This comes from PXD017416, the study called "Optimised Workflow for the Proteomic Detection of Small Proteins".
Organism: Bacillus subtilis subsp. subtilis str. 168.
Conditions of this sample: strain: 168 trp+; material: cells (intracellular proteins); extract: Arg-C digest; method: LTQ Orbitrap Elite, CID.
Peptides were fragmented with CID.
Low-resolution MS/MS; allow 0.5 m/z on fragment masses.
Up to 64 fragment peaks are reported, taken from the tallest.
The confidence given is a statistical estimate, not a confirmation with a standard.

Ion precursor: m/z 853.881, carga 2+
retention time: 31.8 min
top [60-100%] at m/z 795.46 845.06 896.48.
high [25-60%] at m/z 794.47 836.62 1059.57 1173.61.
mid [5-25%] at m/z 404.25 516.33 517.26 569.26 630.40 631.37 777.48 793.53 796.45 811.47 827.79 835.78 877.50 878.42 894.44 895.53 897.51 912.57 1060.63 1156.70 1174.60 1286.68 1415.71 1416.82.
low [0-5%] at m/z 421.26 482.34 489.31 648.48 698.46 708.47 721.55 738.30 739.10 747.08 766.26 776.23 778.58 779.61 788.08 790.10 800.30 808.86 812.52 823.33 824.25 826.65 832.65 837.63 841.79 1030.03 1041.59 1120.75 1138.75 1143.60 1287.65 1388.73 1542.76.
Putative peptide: QYELNYTPESYGDK, 99%
Formula: C76H107N17O28
Theoretical neutral mass: 1705.7471 Da
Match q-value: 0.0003
Organism: Bacillus subtilis
Neutral mass: 1705.747 Da
Order taken from the database: G12-K14
Fragment assignments: 404.25: b3-NH3+, 421.26: b3+, 482.34: y4+, 516.33: b4-H2O+, 569.26: y5+, 630.40: b5-H2O+, 631.37: b5-NH3+, 648.48: b5+, 698.46: y6+, 708.47: y12++, 777.48: y7-H2O+, 778.58: y7-H2O+ isotope, 790.10: y13++, 793.53: b6-H2O+, 794.47: b6-NH3+, 795.46: y7+, 796.45: y7+ isotope, 811.47: b6+, 812.52: b6+ isotope, 845.06: precursor-H2O++, 878.42: y8-H2O+, 894.44: b7-H2O+, 895.53: b7-NH3+, 896.48: y8+, 897.51: y8+ isotope, 912.57: b7+, 1041.59: y9-H2O+, 1059.57: y9+, 1060.63: y9+ isotope, 1173.61: y10+, 1174.60: y10+ isotope, 1286.68: y11+, 1287.65: y11+ isotope, 1388.73: b11+, 1415.71: y12+, 1416.82: y12+ isotope, 1542.76: b13-H2O+